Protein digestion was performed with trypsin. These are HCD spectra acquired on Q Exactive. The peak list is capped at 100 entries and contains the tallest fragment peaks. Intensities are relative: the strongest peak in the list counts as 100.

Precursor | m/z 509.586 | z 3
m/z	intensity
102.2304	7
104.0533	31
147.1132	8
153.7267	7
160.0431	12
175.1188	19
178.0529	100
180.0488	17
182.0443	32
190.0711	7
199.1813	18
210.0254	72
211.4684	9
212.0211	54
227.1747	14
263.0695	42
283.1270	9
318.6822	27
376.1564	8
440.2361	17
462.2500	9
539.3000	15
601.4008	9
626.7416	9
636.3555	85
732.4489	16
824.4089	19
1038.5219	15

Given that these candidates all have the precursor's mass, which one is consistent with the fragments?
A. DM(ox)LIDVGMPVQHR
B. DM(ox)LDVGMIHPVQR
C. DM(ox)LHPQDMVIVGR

The answer is A. Matched b and y ions stand at 10 for A, 5 for B and 3 for C.

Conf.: 0.99
What each peak is:
y1 175.1188
y3 440.2361
y4 539.3000
y5 636.3555
y5^2 318.6822
y7 824.4089
y8^2 462.2500
y9 1038.5219
b2 263.0695
b3 376.1564
internal-LI-CO 199.1813
internal-LI 227.1747
imm(M) 104.0533